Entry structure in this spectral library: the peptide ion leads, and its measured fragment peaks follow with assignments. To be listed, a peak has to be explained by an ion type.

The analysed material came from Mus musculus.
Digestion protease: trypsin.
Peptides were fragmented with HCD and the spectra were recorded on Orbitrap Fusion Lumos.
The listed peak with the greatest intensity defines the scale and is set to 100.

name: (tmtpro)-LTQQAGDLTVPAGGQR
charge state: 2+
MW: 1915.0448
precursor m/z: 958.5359
|| m/z || intensité || attribution ||
|| 175.1187 || 21 || y1 ||
|| 305.2144 || 32 || intact tag ||
|| 390.3034 || 30 || a1 ||
|| 418.2992 || 48 || b1 ||
|| 519.3444 || 19 || b2 ||
|| 568.2837 || 38 || y6-NH3 ||
|| 585.3117 || 56 || y6 ||
|| 647.4081 || 25 || b3 ||
|| 898.5095 || 100 || y9 ||
|| 1018.5484 || 21 || b7 ||
|| 1070.5582 || 29 || y11 ||
|| 1141.5927 || 37 || y12 ||
|| 1498.7777 || 39 || y15 ||
Conf.: 99%

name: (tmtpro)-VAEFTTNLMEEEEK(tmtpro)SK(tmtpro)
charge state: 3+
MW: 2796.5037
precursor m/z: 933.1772
|| m/z || intensité || attribution ||
|| 305.2150 || 66 || intact tag ||
|| 376.2883 || 53 || a1 ||
|| 404.2834 || 100 || b1 ||
|| 451.3204 || 69 || y1 ||
|| 475.3200 || 44 || b2 ||
|| 538.3528 || 44 || y2 ||
|| 604.3628 || 74 || b3 ||
|| 751.4327 || 62 || b4 ||
|| 852.4781 || 25 || b5 ||
|| 927.1773 || 17 || precursor-H2O^3 ||
|| 1067.5686 || 52 || b7 ||
|| 1099.6969 || 18 || y4 ||
|| 1180.6495 || 30 || b8 ||
|| 1197.6244 || 18 || y15^2 ||
Conf.: 99%

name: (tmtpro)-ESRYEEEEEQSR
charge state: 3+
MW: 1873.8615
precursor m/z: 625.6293
|| m/z || intensité || attribution ||
|| 136.0758 || 34 || imm(Y) ||
|| 158.0924 || 23 || y1-NH3 ||
|| 175.1190 || 63 || y1 ||
|| 262.1514 || 23 || y2 ||
|| 390.2104 || 24 || y3 ||
|| 434.2577 || 40 || b1 ||
|| 519.2509 || 41 || y4 ||
|| 648.2966 || 32 || y5 ||
|| 660.3622 || 38 || b3-NH3 ||
|| 678.8181 || 27 || b8^2 ||
|| 721.3143 || 58 || y11^2 ||
|| 721.8154 || 100 || y11^2 13C ||
|| 777.3378 || 36 || y6 ||
|| 906.3828 || 35 || y7 ||
|| 1035.4264 || 21 || y8 ||
|| 1198.4891 || 23 || y9 ||
|| 1199.4899 || 32 || y9 13C ||
Conf.: 99%